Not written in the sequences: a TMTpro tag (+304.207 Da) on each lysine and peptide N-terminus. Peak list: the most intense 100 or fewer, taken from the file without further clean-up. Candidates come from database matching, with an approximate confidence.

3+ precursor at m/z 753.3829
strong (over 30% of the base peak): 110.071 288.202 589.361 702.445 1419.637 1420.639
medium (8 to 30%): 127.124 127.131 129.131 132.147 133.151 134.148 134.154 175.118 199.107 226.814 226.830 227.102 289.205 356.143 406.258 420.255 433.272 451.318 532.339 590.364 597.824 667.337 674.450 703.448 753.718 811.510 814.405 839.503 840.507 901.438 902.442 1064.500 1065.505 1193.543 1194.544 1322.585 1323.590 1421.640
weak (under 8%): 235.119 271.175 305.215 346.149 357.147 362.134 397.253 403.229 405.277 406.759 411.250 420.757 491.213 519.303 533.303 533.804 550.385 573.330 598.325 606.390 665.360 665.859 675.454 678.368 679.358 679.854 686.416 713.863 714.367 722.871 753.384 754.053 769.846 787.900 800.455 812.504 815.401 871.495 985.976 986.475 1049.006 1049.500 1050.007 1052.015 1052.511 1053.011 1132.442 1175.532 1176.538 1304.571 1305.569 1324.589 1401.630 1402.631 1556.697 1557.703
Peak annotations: y1 +R = 175.12; y2 +L = 288.20; y3 +D = 403.23; y5 +YT = 667.34; y6 +F = 814.41; y7 +S = 901.44; y8 +Y = 1064.50; y9 +E = 1193.54; y10 +E = 1322.59; y11 +P = 1419.64; y12 +H = 1556.70; b1 +Q = 433.27; b2 +V = 532.34; b3 +G = 589.36; b4 +L = 702.45; b5 +H = 839.50; b5 2+ = 420.26; b7 2+ +PE = 533.30; b8 2+ +E = 597.82; b9 2+ +Y = 679.36; b10 2+ +S = 722.87; b14 2+ = 985.98; y2-NH3 = 271.18; y9-H2O = 1175.53; y10-H2O = 1304.57; y11-H2O = 1401.63; y12-H2O 2+ = 769.85; b5-H2O 2+ = 411.25; b10-H2O 2+ = 713.86; a1 = 405.28; a4 = 674.45; a5 = 811.51; prec 3+ = 753.38; int PE-CO = 199.11; int PE = 227.10; int HP = 235.12; int PEE = 356.14; immonium H = 110.07; tag ion = 305.22; reporter = 127.12; reporter = 127.13; reporter = 129.13; reporter = 132.15; reporter = 133.15; reporter = 134.15; reporter = 134.15; y2 isotope = 289.21; int PEE isotope = 357.15; b5 2+ isotope = 420.76; b7 2+ isotope = 533.80; b3 isotope = 590.36; b8 2+ isotope = 598.33; a4 isotope = 675.45; b9 2+ isotope = 679.85; b4 isotope = 703.45; b10-H2O 2+ isotope = 714.37; y6 isotope = 815.40; b5 isotope = 840.51; y7 isotope = 902.44; b14 2+ isotope = 986.48; y8 isotope = 1065.51; y9-H2O isotope = 1176.54; y9 isotope = 1194.54; y10-H2O isotope = 1305.57; y10 isotope = 1323.59; y10 2nd isotope = 1324.59; y11-H2O isotope = 1402.63; y11 isotope = 1420.64; y11 2nd isotope = 1421.64; y12 isotope = 1557.70
Putative IDs:
1. QVGLHPEEYSFYTDLR (confident, 99%)
Modified residues: only the fixed ones
Mass error: -3.1 ppm
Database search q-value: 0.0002
Protein: Asparagine--tRNA ligase (asnS, Q6MP15)
Position in protein: 457-472
Taxon: Bdellovibrio bacteriovorus

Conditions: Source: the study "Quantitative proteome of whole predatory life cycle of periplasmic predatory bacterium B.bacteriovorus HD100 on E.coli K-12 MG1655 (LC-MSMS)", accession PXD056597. Biological source: Bdellovibrio bacteriovorus HD100. Experimental condition: strain: HD100 and K-12 MG1655; material: cell pellet; genotype: wild type; medium: Ca/HEPES buffer. The protein sample was treated with trypsin for digestion. Recorded on Orbitrap Fusion Lumos.